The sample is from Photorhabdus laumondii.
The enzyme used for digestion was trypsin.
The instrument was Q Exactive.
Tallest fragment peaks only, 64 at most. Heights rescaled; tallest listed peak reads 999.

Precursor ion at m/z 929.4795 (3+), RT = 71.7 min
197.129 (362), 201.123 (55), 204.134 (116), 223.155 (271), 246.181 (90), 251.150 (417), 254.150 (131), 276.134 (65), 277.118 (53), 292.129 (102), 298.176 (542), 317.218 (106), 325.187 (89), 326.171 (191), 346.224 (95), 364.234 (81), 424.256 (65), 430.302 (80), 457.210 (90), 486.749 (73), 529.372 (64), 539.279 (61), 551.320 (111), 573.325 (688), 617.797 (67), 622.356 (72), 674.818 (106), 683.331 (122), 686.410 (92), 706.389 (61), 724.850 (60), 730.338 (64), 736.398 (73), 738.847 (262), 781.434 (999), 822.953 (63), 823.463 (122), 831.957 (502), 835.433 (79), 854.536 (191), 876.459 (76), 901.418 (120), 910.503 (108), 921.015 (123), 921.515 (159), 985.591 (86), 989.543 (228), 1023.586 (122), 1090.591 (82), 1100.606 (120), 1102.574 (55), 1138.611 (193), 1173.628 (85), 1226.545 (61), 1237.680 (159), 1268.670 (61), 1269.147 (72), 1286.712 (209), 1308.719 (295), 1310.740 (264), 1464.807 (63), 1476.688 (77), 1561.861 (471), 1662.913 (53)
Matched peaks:
204.134 → y2
223.155 → a2
251.150 → b2
317.218 → y3
326.171 → int(PID)
346.224 → b3-18
364.234 → b3
430.302 → y4
457.210 → int(PIDM)
486.749 → b8^2+
529.372 → y5
617.797 → b10^2+
674.818 → b11^2+
706.389 → b6
730.338 → b12-17^2+
738.847 → b12^2+
835.433 → b7
854.536 → y8
1100.606 → y10
1310.740 → y12
1476.688 → b12
Putative peptide: HLLLNDEHFDNQPIDMPLDVLLGK
Certainty: 99%
Runners-up: none
Molecular formula: C125H196N32O38S
Calculated monoisotopic mass: 2785.4109 Da
Error: +2.1 ppm
Matched intensity: 28%
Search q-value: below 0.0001
Protein's organism: Photorhabdus laumondii
Stretches of unproven order: H1-L2, L4-D6, F9-D10, P13-I14, D15-M16, P17-D19, G23-K24